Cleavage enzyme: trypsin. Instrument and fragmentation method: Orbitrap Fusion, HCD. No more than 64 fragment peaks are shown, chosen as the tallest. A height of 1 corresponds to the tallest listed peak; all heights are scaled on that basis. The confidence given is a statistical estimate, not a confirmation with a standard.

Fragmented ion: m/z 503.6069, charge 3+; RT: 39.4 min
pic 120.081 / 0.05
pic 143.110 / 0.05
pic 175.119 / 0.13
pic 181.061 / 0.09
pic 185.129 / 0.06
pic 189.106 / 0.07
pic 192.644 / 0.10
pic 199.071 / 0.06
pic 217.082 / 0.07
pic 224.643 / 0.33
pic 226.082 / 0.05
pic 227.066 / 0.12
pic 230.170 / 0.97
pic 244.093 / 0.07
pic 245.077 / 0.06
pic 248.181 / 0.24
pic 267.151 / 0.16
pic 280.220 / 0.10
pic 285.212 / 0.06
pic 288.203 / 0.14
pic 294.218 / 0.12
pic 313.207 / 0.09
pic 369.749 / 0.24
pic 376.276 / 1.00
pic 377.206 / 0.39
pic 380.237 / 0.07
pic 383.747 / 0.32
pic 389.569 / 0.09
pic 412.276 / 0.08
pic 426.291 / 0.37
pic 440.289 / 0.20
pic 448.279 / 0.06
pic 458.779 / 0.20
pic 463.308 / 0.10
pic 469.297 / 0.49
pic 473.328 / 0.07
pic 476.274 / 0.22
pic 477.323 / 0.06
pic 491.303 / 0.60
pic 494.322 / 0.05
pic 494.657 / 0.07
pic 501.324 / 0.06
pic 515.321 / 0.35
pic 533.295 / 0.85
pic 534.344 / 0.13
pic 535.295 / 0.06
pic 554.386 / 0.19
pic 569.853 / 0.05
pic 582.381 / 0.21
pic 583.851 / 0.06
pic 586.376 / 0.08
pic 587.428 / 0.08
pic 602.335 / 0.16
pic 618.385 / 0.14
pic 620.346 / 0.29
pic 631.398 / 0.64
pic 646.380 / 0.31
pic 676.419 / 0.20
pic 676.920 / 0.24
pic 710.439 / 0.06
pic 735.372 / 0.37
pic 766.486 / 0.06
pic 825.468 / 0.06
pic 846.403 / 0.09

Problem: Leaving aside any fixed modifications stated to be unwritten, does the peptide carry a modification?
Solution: Yes. Modification entry: a TMT 6/10/11-plex tag on the N-terminus, oxidation on M1 and a TMT 6/10/11-plex tag on K9.

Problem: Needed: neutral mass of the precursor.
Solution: The calculation (m/z − 1.00728) × 3 returns 1507.799 Da.

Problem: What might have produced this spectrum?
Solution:
* (+229.16)-M(+15.99)VGLQDEDK(+229.16) (very high)

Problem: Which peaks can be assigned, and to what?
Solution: [(230.170, "cleaved tag"), (376.276, "y1"), (377.206, "b1"), (412.276, "b2-CH4SO"), (448.279, "a2"), (469.297, "b3-CH4SO"), (476.274, "b2"), (491.303, "y2"), (533.295, "b3"), (582.381, "b4-CH4SO"), (602.335, "y3-H2O"), (618.385, "a4"), (620.346, "y3"), (646.380, "b4"), (710.439, "b5-CH4SO"), (735.372, "y4"), (825.468, "b6-CH4SO"), (846.403, "y5-NH3")]

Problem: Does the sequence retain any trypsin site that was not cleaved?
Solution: There are none.

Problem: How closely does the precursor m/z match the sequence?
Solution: Error +2.0 ppm vs. calculated m/z 503.6059.

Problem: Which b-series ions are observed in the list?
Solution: b1, b2, b3 and b4.

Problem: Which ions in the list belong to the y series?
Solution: y1, y2, y3 and y4.